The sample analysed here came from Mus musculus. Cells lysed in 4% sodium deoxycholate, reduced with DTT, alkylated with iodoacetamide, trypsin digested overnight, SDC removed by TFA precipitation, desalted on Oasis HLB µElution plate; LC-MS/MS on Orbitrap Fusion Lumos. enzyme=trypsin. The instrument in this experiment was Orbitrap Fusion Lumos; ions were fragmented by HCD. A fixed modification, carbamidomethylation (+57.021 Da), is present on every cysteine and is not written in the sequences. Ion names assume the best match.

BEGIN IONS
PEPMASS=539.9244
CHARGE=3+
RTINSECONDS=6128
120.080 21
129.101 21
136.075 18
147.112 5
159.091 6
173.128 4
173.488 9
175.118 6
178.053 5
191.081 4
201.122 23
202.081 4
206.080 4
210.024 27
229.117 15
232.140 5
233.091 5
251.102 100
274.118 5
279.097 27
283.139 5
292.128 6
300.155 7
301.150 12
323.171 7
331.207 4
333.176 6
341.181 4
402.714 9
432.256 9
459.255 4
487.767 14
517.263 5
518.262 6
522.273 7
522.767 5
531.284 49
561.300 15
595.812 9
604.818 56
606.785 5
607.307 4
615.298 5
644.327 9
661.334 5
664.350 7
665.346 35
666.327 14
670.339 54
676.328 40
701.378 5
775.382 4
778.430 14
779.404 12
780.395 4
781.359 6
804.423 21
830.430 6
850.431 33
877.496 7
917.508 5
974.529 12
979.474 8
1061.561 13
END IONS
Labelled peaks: 120.080 immonium F, 136.075 immonium Y, 173.128 internal TV-CO, 175.118 y1, 201.122 internal TV, 232.140 y2, 251.102 a2, 274.118 internal FSG-H2O, 279.097 b2, 292.128 internal FSG, 331.207 y3, 402.714 y7²⁺, 432.256 y4, 459.255 y8²⁺, 487.767 y9²⁺, 522.273 y10-H2O²⁺, 522.767 y10-NH3²⁺, 531.284 y10²⁺, 561.300 y5, 595.812 y11-H2O²⁺, 604.818 y11²⁺, 661.334 y12-H2O²⁺, 670.339 y12²⁺, 676.328 y6, 804.423 y7, 917.508 y8, 974.529 y9, 1061.561 y10
Top hit: DYMFSGLKDETVGR
Match probability: 0.99
Mods: none | Formula: C70H108N18O24S | Monoisotopic mass: 1616.7505 Da | Cleavages seen: 12 of 13 | Source protein: Protein XRP2 (Rp2, Q9EPK2) | Residues: 36-49 | Observed mass: 1616.751 Da | Residues the ladder does not order: D1-Y2